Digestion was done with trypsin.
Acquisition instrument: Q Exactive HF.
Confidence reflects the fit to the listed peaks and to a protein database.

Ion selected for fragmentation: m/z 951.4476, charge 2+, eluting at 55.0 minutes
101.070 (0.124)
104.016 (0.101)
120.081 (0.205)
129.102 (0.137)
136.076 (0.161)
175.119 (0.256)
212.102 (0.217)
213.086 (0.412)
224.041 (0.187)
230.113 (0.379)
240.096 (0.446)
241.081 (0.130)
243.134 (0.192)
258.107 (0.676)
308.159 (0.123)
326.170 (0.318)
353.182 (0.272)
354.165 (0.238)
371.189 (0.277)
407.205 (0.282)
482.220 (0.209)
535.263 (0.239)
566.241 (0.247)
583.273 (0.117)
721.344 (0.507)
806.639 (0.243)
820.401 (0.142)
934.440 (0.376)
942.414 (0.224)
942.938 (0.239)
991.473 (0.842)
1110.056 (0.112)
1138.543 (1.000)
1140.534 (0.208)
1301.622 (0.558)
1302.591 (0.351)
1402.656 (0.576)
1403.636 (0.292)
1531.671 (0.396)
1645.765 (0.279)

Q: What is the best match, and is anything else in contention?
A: QEIETYFGNVWQTMR - very high, 99%

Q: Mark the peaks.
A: 101.070 -> a1; 120.081 -> imm. F; 136.076 -> imm. Y; 175.119 -> y1; 230.113 -> a2; 240.096 -> b2-H2O; 241.081 -> b2-NH3; 243.134 -> internal EI; 258.107 -> b2; 353.182 -> b3-H2O; 354.165 -> b3-NH3; 371.189 -> b3; 407.205 -> y3; 482.220 -> b4-H2O; 535.263 -> y4; 583.273 -> b5-H2O; 721.344 -> y5; 820.401 -> y6; 934.440 -> y7; 942.938 -> prec-NH3^2; 991.473 -> y8; 1138.543 -> y9; 1301.622 -> y10; 1402.656 -> y11; 1531.671 -> y12

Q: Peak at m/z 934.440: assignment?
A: The annotation at m/z 934.440 is y7, which stands for the last 7 residues (NVWQTMR), charge 1+.

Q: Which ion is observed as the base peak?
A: m/z 1138.543 is labelled y9, which refers to the last 9 residues (FGNVWQTMR), charge 1+.